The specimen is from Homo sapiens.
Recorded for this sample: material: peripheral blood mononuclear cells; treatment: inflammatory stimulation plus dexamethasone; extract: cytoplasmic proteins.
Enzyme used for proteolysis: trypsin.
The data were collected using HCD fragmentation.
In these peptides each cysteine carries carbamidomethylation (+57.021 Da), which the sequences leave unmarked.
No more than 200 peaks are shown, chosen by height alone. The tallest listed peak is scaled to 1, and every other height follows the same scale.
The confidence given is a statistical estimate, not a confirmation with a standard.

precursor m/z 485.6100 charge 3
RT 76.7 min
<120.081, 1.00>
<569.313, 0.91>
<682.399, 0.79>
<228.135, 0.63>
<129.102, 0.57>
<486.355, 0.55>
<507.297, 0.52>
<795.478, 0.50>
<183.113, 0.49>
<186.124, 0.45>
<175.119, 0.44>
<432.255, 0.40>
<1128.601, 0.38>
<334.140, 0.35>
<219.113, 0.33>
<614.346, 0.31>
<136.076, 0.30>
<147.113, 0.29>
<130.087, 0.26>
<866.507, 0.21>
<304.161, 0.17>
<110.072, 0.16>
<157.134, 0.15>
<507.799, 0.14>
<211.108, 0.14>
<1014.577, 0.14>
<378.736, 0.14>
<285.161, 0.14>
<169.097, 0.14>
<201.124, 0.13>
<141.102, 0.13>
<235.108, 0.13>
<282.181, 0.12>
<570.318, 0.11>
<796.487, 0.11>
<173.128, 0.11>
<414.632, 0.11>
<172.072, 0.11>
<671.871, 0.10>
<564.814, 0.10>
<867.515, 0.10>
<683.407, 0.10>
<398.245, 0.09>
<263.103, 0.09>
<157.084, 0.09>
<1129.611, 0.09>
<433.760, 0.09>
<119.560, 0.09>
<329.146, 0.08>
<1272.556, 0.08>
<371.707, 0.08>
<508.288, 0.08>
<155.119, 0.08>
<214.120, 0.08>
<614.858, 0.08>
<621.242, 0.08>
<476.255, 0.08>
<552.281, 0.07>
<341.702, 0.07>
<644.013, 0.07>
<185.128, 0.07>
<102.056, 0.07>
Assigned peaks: y1 = 175.119; y2 = 304.161; y3 = 432.255; y4 = 569.313; y4 2+ = 285.161; y5 = 682.399; y5 2+ = 341.702; y6 = 795.478; y6 2+ = 398.245; y7 = 866.507; y7 2+ = 433.760; y8 2+ = 507.297; y9 = 1128.601; y9 2+ = 564.814; y10 2+ = 614.346; b2 = 228.135; y4-NH3 = 552.281; b2-NH3 = 211.108; int. AL-CO = 157.134; int. AL = 185.128; int. NV-CO = 186.124; int. NV = 214.120; int. FA = 219.113; int. DF-CO = 235.108; int. DF = 263.103; int. NVD = 329.146; int. DFA = 334.140; int. IHKE = 508.288; imm E = 102.056; imm H = 110.072; imm F = 120.081; y8 2+ isotope = 507.799; y4 isotope = 570.318; y5 isotope = 683.407; y6 isotope = 796.487; y7 isotope = 867.515; y9 isotope = 1129.611
Possible identities:
1) LNVDFALIHKER (secure, 99%)
Modified residues: none; Monoisotopic mass: 1453.8041 Da; Precursor error: +2.8 ppm; Measured neutral mass: 1453.808 Da; Residues whose order the peaks leave open: L1-N2